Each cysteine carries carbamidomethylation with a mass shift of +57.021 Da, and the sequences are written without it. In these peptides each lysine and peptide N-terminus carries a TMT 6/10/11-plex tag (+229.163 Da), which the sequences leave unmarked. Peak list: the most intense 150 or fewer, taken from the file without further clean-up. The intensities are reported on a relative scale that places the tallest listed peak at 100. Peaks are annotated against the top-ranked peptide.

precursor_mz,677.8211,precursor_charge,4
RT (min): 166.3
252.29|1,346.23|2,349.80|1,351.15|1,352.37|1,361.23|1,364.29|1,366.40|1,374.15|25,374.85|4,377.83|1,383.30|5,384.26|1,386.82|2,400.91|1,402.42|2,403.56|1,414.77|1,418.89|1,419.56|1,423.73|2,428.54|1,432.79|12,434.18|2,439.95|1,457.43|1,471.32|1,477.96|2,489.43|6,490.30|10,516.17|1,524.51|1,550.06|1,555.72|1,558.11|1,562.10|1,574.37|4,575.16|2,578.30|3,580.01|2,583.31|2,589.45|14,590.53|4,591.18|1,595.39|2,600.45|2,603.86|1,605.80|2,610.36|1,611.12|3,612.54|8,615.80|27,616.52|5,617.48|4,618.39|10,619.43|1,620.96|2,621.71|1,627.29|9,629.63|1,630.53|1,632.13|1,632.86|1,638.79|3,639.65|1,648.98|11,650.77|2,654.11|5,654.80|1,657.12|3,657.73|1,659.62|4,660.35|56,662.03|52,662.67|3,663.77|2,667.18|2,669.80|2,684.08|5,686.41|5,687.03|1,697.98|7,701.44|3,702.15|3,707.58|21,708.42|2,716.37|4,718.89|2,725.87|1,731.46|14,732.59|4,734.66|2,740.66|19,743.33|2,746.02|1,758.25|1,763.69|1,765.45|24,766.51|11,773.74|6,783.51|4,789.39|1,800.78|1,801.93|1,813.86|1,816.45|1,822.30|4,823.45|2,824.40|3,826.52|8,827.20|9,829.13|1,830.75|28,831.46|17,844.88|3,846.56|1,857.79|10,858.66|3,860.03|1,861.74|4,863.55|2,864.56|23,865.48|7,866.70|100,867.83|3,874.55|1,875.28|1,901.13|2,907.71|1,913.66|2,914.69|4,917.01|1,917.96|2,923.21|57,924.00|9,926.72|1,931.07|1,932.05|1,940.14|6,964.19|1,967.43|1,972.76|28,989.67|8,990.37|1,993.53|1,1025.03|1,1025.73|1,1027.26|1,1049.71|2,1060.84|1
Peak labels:
* 490.30 = y4
* 589.45 = y5 +V
* 660.35 = y6 +A
* 731.46 = y7 +A
* 866.70 = y16++
* 923.21 = y17++ +L
* 972.76 = y18++ +V
* 489.43 = b3 +TAS
* 618.39 = b4 +E
* 765.45 = b5 +M[Oxidation]
* 864.56 = b6 +V
* 432.79 = b6++
* 940.14 = b15++
* 989.67 = b16++ +V
* 590.53 = y5 M+1
* 619.43 = b4 M+1
* 732.59 = y7 M+1
* 766.51 = b5 M+1
* 865.48 = b6 M+1
Call: TASEM[Oxidation]VLADDNFSTIVAAVEEGR plus a calcium ion in place of two protons (+37.947 Da), site not determined [0.90]

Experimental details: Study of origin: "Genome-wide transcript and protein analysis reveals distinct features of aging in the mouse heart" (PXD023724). organism=Mus musculus. Sample details: strain: Diversity Outbred; material: heart; mixed in run: 10 mice of ages 6, 12 and 18 months, both sexes. The enzyme used for digestion was trypsin. Instrument: Orbitrap Fusion, CID. Fragment m/z values are accurate only to about 0.5.